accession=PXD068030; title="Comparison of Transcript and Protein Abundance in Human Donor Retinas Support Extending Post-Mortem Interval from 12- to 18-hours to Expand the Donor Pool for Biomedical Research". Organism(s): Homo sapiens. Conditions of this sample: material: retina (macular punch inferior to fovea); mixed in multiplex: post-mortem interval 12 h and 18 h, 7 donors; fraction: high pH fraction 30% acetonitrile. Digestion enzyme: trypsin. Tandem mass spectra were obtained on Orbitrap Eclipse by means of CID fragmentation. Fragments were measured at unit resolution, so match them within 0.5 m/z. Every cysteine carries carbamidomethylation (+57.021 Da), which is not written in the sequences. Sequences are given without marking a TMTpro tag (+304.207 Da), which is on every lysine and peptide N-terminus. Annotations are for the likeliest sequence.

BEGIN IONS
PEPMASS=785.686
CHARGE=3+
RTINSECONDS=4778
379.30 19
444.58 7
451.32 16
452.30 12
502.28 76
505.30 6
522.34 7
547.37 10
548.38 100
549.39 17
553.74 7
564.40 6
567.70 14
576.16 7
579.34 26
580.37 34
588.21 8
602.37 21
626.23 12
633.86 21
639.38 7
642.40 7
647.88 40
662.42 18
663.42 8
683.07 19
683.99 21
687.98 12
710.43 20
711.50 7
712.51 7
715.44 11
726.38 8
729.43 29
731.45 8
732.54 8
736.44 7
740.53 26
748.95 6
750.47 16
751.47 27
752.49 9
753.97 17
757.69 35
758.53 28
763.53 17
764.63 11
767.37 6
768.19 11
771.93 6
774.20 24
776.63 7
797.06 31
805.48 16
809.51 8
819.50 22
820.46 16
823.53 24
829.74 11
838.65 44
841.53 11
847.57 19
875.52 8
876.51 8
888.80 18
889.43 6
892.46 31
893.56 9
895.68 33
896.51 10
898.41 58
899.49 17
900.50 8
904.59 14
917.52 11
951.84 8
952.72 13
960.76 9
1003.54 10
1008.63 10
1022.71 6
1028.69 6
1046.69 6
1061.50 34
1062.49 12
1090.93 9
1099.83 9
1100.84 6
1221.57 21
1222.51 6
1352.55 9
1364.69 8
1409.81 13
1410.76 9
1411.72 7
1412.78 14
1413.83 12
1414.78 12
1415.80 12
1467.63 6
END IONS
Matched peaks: 379.30: b4++ | 502.28: b6++ | 522.34: y4 | 567.70: b7++ | 579.34: y5 | 642.40: b3 | 647.88: b8++ | 710.43: y6 | 711.50: y6 13C | 729.43: b9++ or a4 | 748.95: b10-H2O++ | 757.69: b10++ | 823.53: b11++ | 841.53: y7 | 888.80: b12++ | 898.41: y8 | 899.49: y8 13C | 1003.54: b6 | 1008.63: b15-H2O++ | 1061.50: y9 | 1062.49: y9 13C | 1090.93: b16++ | 1221.57: y10 | 1222.51: y10 13C | 1352.55: y11 | 1467.63: y12
Candidates, best first:
1. VTHDMDMCYGMMGSLFR (0.99)
Modifications: only the fixed ones
Share of listed intensity explained: 33%
Backbone bonds with an ion: 12 of 16
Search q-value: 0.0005
Protein match: Cytosolic purine 5'-nucleotidase (NT5C2, P49902)
Organism: Homo sapiens
Precursor neutral mass: 2354.036 Da
Order not shown by the fragments: V1-H3, S14-F16